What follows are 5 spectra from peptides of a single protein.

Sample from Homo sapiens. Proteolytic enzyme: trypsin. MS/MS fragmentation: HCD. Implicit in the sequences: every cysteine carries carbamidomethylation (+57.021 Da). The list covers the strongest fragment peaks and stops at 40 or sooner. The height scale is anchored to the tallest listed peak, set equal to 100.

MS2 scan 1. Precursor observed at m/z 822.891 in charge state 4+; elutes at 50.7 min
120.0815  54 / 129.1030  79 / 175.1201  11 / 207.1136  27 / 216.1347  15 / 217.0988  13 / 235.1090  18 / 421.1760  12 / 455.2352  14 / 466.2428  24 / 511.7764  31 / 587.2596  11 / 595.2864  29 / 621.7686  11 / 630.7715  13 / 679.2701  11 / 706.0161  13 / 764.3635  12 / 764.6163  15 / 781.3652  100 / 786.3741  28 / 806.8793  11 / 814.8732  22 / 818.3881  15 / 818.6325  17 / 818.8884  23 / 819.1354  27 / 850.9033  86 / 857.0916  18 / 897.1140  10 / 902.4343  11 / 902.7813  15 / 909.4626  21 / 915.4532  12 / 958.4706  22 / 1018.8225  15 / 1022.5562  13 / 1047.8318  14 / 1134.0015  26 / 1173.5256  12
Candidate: FSADYHSHLDSLSKPSEYSDLKWEYQR 99%
Peaks accounted for:
120.0815  54 [imm F] / 129.1030  79 [n/a] / 175.1201  11 [y1] / 207.1136  27 [a2] / 216.1347  15 [int. SK] / 217.0988  13 [b2-H2O] / 235.1090  18 [b2] / 421.1760  12 [b4] / 455.2352  14 [y6²⁺] / 466.2428  24 [y3] / 511.7764  31 [y7²⁺] / 587.2596  11 [b10²⁺] / 595.2864  29 [y4] / 621.7686  11 [b11-H2O²⁺] / 630.7715  13 [b11²⁺] / 679.2701  11 [n/a] / 706.0161  13 [y17³⁺] / 764.3635  12 [y25⁴⁺] / 764.6163  15 [y25⁴⁺ M+1] / 781.3652  100 [y5] / 786.3741  28 [b14-NH3²⁺] / 806.8793  11 [n/a] / 814.8732  22 [n/a] / 818.3881  15 [prec-H2O⁴⁺] / 818.6325  17 [prec-NH3⁴⁺] / 818.8884  23 [prec-NH3⁴⁺ M+1] / 819.1354  27 [prec-NH3⁴⁺ M+2] / 850.9033  86 [y13²⁺] / 857.0916  18 [n/a] / 897.1140  10 [n/a] / 902.4343  11 [y22³⁺] / 902.7813  15 [n/a] / 909.4626  21 [y6] / 915.4532  12 [n/a] / 958.4706  22 [y15²⁺] / 1018.8225  15 [y25³⁺] / 1022.5562  13 [y7] / 1047.8318  14 [y26³⁺] / 1134.0015  26 [b20²⁺] / 1173.5256  12 [n/a]

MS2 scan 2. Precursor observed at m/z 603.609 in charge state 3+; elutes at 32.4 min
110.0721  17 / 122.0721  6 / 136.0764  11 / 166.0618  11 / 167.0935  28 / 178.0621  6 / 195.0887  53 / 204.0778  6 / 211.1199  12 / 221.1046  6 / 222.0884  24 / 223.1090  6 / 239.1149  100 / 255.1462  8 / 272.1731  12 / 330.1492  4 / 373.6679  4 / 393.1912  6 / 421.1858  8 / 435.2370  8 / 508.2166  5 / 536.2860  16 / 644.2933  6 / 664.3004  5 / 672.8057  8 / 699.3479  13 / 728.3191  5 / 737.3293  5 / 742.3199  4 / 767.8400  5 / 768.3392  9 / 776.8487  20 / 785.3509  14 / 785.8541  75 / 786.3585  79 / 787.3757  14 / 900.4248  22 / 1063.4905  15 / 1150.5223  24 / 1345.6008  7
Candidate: THPQ(+0.98)GHSYNSYTYPR 99%
Peaks accounted for:
110.0721  17 [imm H] / 122.0721  6 [n/a] / 136.0764  11 [imm Y] / 166.0618  11 [n/a] / 167.0935  28 [int. GH-CO] / 178.0621  6 [n/a] / 195.0887  53 [int. GH] / 204.0778  6 [n/a] / 211.1199  12 [a2] / 221.1046  6 [b2-H2O] / 222.0884  24 [n/a] / 223.1090  6 [n/a] / 239.1149  100 [b2] / 255.1462  8 [y2-NH3] / 272.1731  12 [y2] / 330.1492  4 [b6²⁺] / 373.6679  4 [b7²⁺] / 393.1912  6 [n/a] / 421.1858  8 [int. HPQ(+0.98)G] / 435.2370  8 [y3] / 508.2166  5 [int. PQ(+0.98)GHS] / 536.2860  16 [y4] / 644.2933  6 [y10²⁺] / 664.3004  5 [n/a] / 672.8057  8 [y11²⁺] / 699.3479  13 [y5] / 728.3191  5 [b7-H2O] / 737.3293  5 [y12²⁺] / 742.3199  4 [n/a] / 767.8400  5 [n/a] / 768.3392  9 [n/a] / 776.8487  20 [y13-H2O²⁺] / 785.3509  14 [n/a] / 785.8541  75 [y13²⁺] / 786.3585  79 [y13²⁺ M+1] / 787.3757  14 [n/a] / 900.4248  22 [y7] / 1063.4905  15 [y8] / 1150.5223  24 [y9] / 1345.6008  7 [n/a]

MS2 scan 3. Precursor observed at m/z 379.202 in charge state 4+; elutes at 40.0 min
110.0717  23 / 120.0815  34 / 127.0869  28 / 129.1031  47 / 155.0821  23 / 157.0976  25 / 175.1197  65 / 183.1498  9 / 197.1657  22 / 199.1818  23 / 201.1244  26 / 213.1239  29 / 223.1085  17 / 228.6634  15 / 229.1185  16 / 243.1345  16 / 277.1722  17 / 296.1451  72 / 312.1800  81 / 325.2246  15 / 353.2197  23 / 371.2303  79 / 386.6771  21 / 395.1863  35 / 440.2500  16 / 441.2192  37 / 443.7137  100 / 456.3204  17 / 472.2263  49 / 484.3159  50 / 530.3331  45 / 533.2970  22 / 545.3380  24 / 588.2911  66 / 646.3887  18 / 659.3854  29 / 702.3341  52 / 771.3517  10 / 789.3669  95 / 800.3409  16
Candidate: KIEISGPSNFEHR 99%
Peaks accounted for:
110.0717  23 [imm H] / 120.0815  34 [imm F] / 127.0869  28 [int. GP-CO] / 129.1031  47 [n/a] / 155.0821  23 [int. GP] / 157.0976  25 [n/a] / 175.1197  65 [y1] / 183.1498  9 [n/a] / 197.1657  22 [n/a] / 199.1818  23 [n/a] / 201.1244  26 [int. IS] / 213.1239  29 [n/a] / 223.1085  17 [n/a] / 228.6634  15 [n/a] / 229.1185  16 [n/a] / 243.1345  16 [int. IE] / 277.1722  17 [b5-H2O²⁺] / 296.1451  72 [y7³⁺] / 312.1800  81 [y2] / 325.2246  15 [n/a] / 353.2197  23 [b3-H2O] / 371.2303  79 [b3] / 386.6771  21 [y6-NH3²⁺] / 395.1863  35 [y6²⁺] / 440.2500  16 [n/a] / 441.2192  37 [y3] / 443.7137  100 [y7²⁺] / 456.3204  17 [a4] / 472.2263  49 [y8²⁺] / 484.3159  50 [b4] / 530.3331  45 [n/a] / 533.2970  22 [n/a] / 545.3380  24 [n/a] / 588.2911  66 [y4] / 646.3887  18 [n/a] / 659.3854  29 [n/a] / 702.3341  52 [y5] / 771.3517  10 [y6-H2O] / 789.3669  95 [y6] / 800.3409  16 [n/a]

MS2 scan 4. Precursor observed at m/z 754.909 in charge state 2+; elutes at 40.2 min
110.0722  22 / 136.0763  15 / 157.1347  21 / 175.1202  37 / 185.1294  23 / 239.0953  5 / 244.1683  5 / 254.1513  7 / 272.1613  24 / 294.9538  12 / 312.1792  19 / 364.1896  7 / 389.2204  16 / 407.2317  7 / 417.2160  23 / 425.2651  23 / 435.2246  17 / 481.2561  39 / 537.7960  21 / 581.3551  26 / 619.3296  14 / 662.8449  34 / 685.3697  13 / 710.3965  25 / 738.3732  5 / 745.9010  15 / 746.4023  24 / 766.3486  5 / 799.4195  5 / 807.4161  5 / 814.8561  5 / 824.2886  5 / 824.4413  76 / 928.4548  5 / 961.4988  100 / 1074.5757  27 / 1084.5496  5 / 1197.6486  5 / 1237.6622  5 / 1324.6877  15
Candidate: ALSYLHNQ(+0.98)GVIHR 99%
Peaks accounted for:
110.0722  22 [imm H] / 136.0763  15 [imm Y] / 157.1347  21 [a2] / 175.1202  37 [y1] / 185.1294  23 [b2] / 239.0953  5 [n/a] / 244.1683  5 [a3] / 254.1513  7 [b3-H2O] / 272.1613  24 [b3] / 294.9538  12 [n/a] / 312.1792  19 [y2] / 364.1896  7 [int. LSY] / 389.2204  16 [n/a] / 407.2317  7 [a4] / 417.2160  23 [b4-H2O] / 425.2651  23 [y3] / 435.2246  17 [b4] / 481.2561  39 [y8²⁺] / 537.7960  21 [y9²⁺] / 581.3551  26 [y5] / 619.3296  14 [y10²⁺] / 662.8449  34 [y11²⁺] / 685.3697  13 [b6] / 710.3965  25 [y6] / 738.3732  5 [n/a] / 745.9010  15 [prec-H2O²⁺] / 746.4023  24 [prec-NH3²⁺] / 766.3486  5 [n/a] / 799.4195  5 [b7] / 807.4161  5 [y7-NH3] / 814.8561  5 [n/a] / 824.2886  5 [n/a] / 824.4413  76 [y7] / 928.4548  5 [b8] / 961.4988  100 [y8] / 1074.5757  27 [y9] / 1084.5496  5 [b10] / 1197.6486  5 [n/a] / 1237.6622  5 [y10] / 1324.6877  15 [y11]

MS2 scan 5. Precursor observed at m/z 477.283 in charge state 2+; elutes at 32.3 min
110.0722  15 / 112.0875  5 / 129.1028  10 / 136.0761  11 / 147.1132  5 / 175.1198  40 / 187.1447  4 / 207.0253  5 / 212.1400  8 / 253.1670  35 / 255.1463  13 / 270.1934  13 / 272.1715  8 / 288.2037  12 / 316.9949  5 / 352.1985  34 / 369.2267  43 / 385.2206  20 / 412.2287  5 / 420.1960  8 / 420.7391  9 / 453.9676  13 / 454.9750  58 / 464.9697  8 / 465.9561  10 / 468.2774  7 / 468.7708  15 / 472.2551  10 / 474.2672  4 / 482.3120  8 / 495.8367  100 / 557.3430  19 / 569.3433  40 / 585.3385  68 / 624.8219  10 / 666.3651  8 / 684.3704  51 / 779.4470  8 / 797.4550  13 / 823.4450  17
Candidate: IRDSLPPR 99%
Peaks accounted for:
110.0722  15 [n/a] / 112.0875  5 [imm R-NH3] / 129.1028  10 [n/a] / 136.0761  11 [n/a] / 147.1132  5 [n/a] / 175.1198  40 [y1] / 187.1447  4 [n/a] / 207.0253  5 [n/a] / 212.1400  8 [n/a] / 253.1670  35 [b2-NH3] / 255.1463  13 [y2-NH3] / 270.1934  13 [b2] / 272.1715  8 [y2] / 288.2037  12 [n/a] / 316.9949  5 [n/a] / 352.1985  34 [y3-NH3] / 369.2267  43 [y3] / 385.2206  20 [b3] / 412.2287  5 [y7-NH3²⁺] / 420.1960  8 [n/a] / 420.7391  9 [y7²⁺] / 453.9676  13 [n/a] / 454.9750  58 [n/a] / 464.9697  8 [n/a] / 465.9561  10 [n/a] / 468.2774  7 [prec-H2O²⁺] / 468.7708  15 [prec-NH3²⁺] / 472.2551  10 [b4] / 474.2672  4 [n/a] / 482.3120  8 [y4] / 495.8367  100 [n/a] / 557.3430  19 [a5] / 569.3433  40 [y5] / 585.3385  68 [b5] / 624.8219  10 [n/a] / 666.3651  8 [y6-H2O] / 684.3704  51 [y6] / 779.4470  8 [b7] / 797.4550  13 [n/a] / 823.4450  17 [y7-NH3]

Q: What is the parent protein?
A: Serine/threonine-protein kinase PAK 5 (PAK5, Q9P286).

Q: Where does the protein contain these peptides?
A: KIEISGPSNFEHR (8-20), FSADYHSHLDSLSKPSEYSDLKWEYQR (195-221), THPQGHSYNSYTYPR (306-320), ALSYLHNQGVIHR (555-567), IRDSLPPR (655-662).

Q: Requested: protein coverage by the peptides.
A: Covered residues: 76/719 (11%).